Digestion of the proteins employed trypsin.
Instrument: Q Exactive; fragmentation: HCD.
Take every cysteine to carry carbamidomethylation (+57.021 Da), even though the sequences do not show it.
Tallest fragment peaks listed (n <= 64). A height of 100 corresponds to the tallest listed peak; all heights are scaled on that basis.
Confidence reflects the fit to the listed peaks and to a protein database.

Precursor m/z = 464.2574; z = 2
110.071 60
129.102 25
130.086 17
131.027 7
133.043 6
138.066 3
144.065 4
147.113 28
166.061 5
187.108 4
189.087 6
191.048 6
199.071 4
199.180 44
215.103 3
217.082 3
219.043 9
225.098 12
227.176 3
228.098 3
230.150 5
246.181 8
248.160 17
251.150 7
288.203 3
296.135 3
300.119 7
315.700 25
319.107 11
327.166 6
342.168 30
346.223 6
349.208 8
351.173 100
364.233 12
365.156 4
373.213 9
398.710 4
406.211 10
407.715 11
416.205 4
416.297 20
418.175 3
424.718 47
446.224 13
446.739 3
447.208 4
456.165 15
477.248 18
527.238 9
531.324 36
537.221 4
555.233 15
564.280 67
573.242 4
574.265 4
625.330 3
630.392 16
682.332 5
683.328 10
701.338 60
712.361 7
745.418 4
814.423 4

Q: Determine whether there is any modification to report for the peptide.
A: No.

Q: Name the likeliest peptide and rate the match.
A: LIHSACVK, secure, 99%

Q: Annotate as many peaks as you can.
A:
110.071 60 immonium H
129.102 25 y1-H2O
130.086 17 y1-NH3
131.027 7 none
133.043 6 immonium C(cam)
138.066 3 none
144.065 4 none
147.113 28 y1
166.061 5 none
187.108 4 none
189.087 6 none
191.048 6 none
199.071 4 none
199.180 44 a2
215.103 3 none
217.082 3 none
219.043 9 none
225.098 12 int(HS)
227.176 3 b2
228.098 3 none
230.150 5 none
246.181 8 y2
248.160 17 none
251.150 7 int(IH)
288.203 3 none
296.135 3 int(HSA)
300.119 7 none
315.700 25 none
319.107 11 int(SAC)
327.166 6 none
342.168 30 y6-H2O++
346.223 6 b3-H2O
349.208 8 none
351.173 100 y6++
364.233 12 b3
365.156 4 none
373.213 9 none
398.710 4 y7-H2O++
406.211 10 y3
407.715 11 y7++
416.205 4 none
416.297 20 none
418.175 3 int(SACV)
424.718 47 none
446.224 13 none
446.739 3 none
447.208 4 none
456.165 15 int(HSAC)
477.248 18 y4
527.238 9 none
531.324 36 none
537.221 4 none
555.233 15 none
564.280 67 y5
573.242 4 none
574.265 4 none
625.330 3 none
630.392 16 none
682.332 5 b6
683.328 10 y6-H2O
701.338 60 y6
712.361 7 none
745.418 4 none
814.423 4 y7

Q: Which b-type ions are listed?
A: b2, b3 and b6.

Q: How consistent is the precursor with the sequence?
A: The calculated m/z comes out at 464.2577, for an error of -0.6 ppm.